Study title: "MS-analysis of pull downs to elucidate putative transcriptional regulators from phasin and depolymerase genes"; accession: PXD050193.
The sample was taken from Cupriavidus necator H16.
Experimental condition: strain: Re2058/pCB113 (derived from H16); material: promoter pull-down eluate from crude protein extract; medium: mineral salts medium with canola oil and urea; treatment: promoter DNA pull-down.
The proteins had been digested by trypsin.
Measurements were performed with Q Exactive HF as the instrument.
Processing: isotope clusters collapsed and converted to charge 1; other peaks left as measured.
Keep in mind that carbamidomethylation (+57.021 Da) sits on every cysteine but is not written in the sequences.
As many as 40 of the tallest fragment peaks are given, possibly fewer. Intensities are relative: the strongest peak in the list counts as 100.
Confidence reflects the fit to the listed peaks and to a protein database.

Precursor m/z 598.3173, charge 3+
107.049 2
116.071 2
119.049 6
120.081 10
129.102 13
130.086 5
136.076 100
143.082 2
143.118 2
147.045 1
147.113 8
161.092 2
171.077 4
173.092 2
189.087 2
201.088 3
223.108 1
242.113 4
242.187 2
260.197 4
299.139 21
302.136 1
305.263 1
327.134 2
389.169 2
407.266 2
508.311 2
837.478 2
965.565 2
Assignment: YYSTAELKDLTTFLK
Posterior probability: 99%
Other contenders: none
Modifications: none
Calculated mass: 1791.9295 Da
Intensity explained: 90%
Bonds covered: 7 of 14
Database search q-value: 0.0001
Protein match: DUF2059 domain-containing protein (H16_A0790, Q0KDI4)
Protein positions: 126-140
Measured neutral mass: 1791.930 Da
Order taken from the database: S3-L7, D9-T11
Interpreted peaks:
- 120.08: immonium F
- 129.10: y1-H2O+
- 130.09: y1-NH3+
- 136.08: immonium Y
- 147.11: y1+
- 161.09: ST-CO internal
- 171.08: ST-H2O internal
- 173.09: TA internal
- 189.09: ST internal
- 201.09: AE internal
- 242.19: y2-H2O+
- 260.20: y2+
- 299.14: a2+
- 302.14: TAE internal
- 327.13: b2+
- 389.17: STAE internal
- 407.27: y3+
- 508.31: y4+
- 837.48: y7+
- 965.57: y8+